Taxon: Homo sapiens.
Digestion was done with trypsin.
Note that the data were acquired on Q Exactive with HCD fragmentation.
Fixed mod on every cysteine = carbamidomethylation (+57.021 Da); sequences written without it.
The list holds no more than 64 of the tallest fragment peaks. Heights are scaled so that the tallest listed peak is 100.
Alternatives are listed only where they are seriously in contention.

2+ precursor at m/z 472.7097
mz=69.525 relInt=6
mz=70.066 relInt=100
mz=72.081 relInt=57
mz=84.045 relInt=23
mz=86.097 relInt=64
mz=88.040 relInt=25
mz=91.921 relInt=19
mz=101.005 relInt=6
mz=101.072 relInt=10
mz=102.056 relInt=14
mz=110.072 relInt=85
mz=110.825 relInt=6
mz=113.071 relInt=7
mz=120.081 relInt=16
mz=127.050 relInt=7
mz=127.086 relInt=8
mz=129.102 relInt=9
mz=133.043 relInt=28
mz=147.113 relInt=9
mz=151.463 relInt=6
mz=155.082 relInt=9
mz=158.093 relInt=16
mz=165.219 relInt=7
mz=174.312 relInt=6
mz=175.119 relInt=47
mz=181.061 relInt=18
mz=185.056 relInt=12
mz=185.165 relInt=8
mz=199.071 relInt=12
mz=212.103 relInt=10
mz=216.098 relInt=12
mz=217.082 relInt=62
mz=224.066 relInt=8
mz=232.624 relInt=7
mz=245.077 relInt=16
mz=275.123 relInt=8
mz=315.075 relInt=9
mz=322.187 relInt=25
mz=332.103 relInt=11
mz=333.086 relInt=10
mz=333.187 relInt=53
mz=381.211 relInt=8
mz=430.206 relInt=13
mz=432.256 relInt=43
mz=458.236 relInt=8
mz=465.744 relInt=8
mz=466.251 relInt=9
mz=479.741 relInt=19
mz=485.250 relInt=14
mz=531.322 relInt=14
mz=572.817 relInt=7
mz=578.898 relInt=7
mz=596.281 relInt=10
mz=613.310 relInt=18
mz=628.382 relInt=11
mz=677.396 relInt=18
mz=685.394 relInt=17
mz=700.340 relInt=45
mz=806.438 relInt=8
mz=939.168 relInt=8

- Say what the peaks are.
  175.12: y1, 322.19: y2, 485.25: y3, 613.31: y4, 700.34: y5, 245.08: b2, 158.09: y1-NH3, 596.28: y4-NH3, 88.04: a1, 217.08: a2, 84.05: immonium E-H2O, 101.07: immonium Q, 102.06: immonium E, 120.08: immonium F

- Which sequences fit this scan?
  DESQYFR (prob. 98%)

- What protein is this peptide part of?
  Phosphatidylinositol 3,4,5-trisphosphate-dependent Rac exchanger 1 protein (PREX1, Q8TCU6), residues 588 to 594.

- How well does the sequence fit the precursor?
  Using the theoretical m/z of 472.7091, one obtains an error of +1.4 ppm.